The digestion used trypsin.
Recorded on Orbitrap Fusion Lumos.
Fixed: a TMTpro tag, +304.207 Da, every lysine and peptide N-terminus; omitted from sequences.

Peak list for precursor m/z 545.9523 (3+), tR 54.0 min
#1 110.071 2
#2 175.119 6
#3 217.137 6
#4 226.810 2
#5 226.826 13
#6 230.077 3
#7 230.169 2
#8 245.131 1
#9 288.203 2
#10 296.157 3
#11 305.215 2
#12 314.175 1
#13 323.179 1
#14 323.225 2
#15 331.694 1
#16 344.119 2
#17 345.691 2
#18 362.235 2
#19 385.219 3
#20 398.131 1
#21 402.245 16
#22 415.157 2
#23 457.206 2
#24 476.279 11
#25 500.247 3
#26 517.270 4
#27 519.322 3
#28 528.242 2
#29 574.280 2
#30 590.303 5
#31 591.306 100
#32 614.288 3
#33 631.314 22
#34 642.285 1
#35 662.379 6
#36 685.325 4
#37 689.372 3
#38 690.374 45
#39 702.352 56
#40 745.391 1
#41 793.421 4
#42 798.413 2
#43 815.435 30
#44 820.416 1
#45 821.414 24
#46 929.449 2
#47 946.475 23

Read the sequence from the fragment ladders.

Precursor m/z = 545.9523, charge = 3+, neutral mass = 1634.835 Da.

Stepping through the y ions from the C-terminus, beginning from water plus a proton (19.018):
y1 175.119: +156.101 = R
y2 288.203: +113.084 = L/I
y3 402.245: +114.042 = N
y4 517.270: +115.025 = D
y5 631.314: +114.044 = N
y6 702.352: +71.038 = A
y7 815.435: +113.083 = L/I
y8 946.475: +131.040 = M
Step from the last y ion to MH+: 689.37 = a gap (residues unknown)

With a proton (1.007) as the starting point, the b ladder from the N-terminus reads:
b1 362.235: +361.228 = G with the terminal +304.21
b2 476.279: +114.044 = N
b3 591.306: +115.027 = D
b4 690.374: +99.068 = V
b5 821.414: +131.040 = M

Assigned peptide GNDVMIANDNLR, theoretical mass 1634.837 Da. The ladders do not distinguish L from I.

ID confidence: 0.99
Fragment ions: y_1 +R 175.12; y_2 +L 288.20; y_3 +N 402.25; y_4 +D 517.27; y_5 +N 631.31; y_6 +A 702.35; y_7 +I 815.44; y_8 +M 946.48; b_1 +G 362.24; b_2 +N 476.28; b_3 +D 591.31; b_4 +V 690.37; b_5 +M 821.41; y_3-NH3 385.22; y_4-NH3 500.25; y_5-NH3 614.29; y_6-NH3 685.33; y_7-NH3 798.41; y_8-NH3 929.45; b_3-NH3 574.28; a_4 662.38; a_5 793.42; int(MI-CO) 217.14; int(ND) 230.08; int(MI) 245.13; int(NDN) 344.12; int(ANDN) 415.16; int(NDNL) 457.21; tag ion 305.22